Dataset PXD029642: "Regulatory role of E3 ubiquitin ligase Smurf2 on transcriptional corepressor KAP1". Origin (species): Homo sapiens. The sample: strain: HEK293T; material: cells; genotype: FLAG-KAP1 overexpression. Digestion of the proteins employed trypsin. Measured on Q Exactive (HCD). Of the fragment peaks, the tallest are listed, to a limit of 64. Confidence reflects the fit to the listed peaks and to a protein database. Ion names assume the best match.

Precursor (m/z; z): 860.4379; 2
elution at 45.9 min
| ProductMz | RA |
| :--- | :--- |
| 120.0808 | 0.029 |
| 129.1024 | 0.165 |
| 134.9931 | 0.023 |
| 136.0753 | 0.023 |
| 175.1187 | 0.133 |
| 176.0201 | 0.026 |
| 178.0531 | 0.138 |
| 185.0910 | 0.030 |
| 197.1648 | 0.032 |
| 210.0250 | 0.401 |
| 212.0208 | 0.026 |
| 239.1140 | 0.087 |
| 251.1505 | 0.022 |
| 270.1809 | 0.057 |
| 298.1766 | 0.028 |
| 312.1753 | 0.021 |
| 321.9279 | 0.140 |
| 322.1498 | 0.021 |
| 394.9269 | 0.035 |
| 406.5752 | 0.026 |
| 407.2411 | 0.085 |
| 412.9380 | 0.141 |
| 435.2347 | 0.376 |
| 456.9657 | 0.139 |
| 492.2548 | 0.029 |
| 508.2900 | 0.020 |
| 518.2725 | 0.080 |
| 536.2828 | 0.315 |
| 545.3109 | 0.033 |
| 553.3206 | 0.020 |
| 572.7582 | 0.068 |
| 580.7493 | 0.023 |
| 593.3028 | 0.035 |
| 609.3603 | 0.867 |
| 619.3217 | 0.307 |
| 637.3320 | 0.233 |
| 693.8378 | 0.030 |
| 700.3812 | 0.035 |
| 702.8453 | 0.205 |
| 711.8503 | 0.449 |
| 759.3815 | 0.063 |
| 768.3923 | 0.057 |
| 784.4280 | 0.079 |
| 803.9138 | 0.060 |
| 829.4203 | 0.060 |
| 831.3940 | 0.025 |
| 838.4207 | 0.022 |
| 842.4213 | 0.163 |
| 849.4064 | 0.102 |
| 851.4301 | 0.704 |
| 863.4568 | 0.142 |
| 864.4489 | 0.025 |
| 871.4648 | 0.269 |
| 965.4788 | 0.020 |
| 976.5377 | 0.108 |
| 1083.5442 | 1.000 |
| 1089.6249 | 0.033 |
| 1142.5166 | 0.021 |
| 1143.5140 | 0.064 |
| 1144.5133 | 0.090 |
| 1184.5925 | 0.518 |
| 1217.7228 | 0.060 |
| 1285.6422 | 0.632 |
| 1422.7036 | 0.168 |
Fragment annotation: y1 175.1187; b2 185.0910; int(HT) 239.1140; int(LH) 251.1505; a3 270.1809; b3 298.1766; a4 407.2411; b4 435.2347; a5 508.2900; b5-18 518.2725; b5 536.2828; y4 545.3109; b6-18 619.3217; b6 637.3320; y13-18^2 702.8453; y13^2 711.8503; y14-18^2 759.3815; y14^2 768.3923; y7 784.4280; y15^2 803.9138; b8-18 831.3940; b8 849.4064; prec-18^2 851.4301; y8 871.4648; y10 1083.5442; y11 1184.5925; y12 1285.6422; y13 1422.7036
Proposed peptides:
  [Acetyl]-AALHTTPDSPAAQLER (confident, 99%)
Modified residues: acetylation on the N-terminus
Intensity explained: 65%
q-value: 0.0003
Source protein: Zinc finger protein 316 (ZNF316, A6NFI3)
Location: 2-17
Species: Homo sapiens
Precursor neutral mass: 1718.861 Da